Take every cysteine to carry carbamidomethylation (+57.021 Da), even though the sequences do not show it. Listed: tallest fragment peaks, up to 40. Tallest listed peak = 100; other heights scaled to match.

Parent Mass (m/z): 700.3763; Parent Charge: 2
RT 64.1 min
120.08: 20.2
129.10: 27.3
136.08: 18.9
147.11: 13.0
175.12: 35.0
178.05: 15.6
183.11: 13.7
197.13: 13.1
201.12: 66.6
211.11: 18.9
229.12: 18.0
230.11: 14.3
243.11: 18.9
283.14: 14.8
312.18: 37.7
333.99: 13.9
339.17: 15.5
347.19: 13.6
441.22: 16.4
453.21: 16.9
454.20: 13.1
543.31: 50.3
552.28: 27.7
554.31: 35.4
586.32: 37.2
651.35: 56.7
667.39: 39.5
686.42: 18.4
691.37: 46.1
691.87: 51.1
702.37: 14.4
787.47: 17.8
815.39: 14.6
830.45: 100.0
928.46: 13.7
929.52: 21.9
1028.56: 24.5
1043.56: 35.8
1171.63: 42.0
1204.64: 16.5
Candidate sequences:
  EVGANVYILEHR: highly likely
Elemental formula: C62H98N18O19
Precursor error: +8.9 ppm
Cleavages seen: 9 of 11
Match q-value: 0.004
From protein: Uncharacterized protein (WBGene00106226, A0A8R1YCS1)
Fragment assignments: 136.08 [immonium Y], 175.12 [y1+], 201.12 [a2+], 211.11 [b2-H2O+], 229.12 [b2+], 243.11 [int GAN], 312.18 [y2+], 339.17 [b4-H2O+], 441.22 [y3+], 453.21 [b5-H2O+], 454.20 [b5-NH3+], 552.28 [b6-H2O+], 554.31 [y4+], 586.32 [y10++], 667.39 [y5+], 691.37 [parent-H2O++], 691.87 [parent-H2O++ M+1], 830.45 [y6+], 929.52 [y7+], 1043.56 [y8+], 1171.63 [y10+]

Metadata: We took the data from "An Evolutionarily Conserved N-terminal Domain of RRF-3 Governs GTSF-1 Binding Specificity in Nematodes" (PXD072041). The study's record names Caenorhabditis briggsae and Pristionchus pacificus. Experimental condition: material: whole animals (gravid adults); genotype: wild type; treatment: IgG control (rabbit IgG); time: adult; extract: immunoprecipitation. enzyme=trypsin. Fragment spectra were generated by HCD and measured on Q Exactive Plus.